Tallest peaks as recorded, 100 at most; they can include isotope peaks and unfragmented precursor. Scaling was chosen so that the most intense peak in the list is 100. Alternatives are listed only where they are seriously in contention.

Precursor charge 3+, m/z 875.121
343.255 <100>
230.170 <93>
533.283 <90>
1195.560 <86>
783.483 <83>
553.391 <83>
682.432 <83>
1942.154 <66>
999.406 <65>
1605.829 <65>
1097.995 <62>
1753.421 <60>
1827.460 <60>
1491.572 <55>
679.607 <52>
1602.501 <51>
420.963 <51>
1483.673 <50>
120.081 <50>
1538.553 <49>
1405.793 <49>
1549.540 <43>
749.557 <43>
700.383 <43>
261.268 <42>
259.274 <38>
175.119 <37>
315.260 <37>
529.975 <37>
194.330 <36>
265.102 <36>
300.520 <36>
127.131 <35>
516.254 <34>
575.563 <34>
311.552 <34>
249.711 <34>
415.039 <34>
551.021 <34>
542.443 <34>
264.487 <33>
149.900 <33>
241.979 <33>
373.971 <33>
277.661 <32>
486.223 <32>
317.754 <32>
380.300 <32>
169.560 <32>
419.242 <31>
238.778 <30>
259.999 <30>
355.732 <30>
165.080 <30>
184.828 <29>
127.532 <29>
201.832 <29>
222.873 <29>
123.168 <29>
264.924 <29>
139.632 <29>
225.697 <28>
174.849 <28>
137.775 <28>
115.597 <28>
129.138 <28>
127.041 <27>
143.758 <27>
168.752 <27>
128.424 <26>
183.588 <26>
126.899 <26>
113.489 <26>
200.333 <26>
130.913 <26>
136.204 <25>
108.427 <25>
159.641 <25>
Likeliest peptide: [TMT6plex]-IPLETTSSGVVDGELFTDNPFR
P(correct): 0.90
Mods: a TMT 6/10/11-plex tag on the N-terminus
Theoretical neutral mass: 2622.3380 Da
Matched intensity: 27%
Backbone bonds with an ion: 8 of 21
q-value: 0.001
Measured neutral mass: 2622.341 Da
Residues the ladder does not order: P2-L3, T6-D12, G13-D18, P20-F21
Labelled peaks: 120.08 [immonium F], 127.13 [reporter], 129.14 [reporter], 175.12 [y(1)], 230.17 [tag ion], 315.26 [a(1)], 343.26 [b(1)], 419.24 [y(3)], 516.25 [y(4)-NH3], 533.28 [y(4)], 553.39 [b(3)], 682.43 [b(4)], 783.48 [b(5)], 1195.56 [y(10)]

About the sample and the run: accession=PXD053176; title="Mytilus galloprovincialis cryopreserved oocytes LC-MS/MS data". The sample under study is from Mytilus galloprovincialis. Conditions of this sample: material: oocytes; multiplexed conditions: seawater control, DMSO 1.5 M, ethylene glycol 1.5 M, each cryoprotectant with flash freezing or monitored slow freezing; fraction: 4. Digestion enzyme: trypsin. Analysis was carried out on LTQ Orbitrap Elite.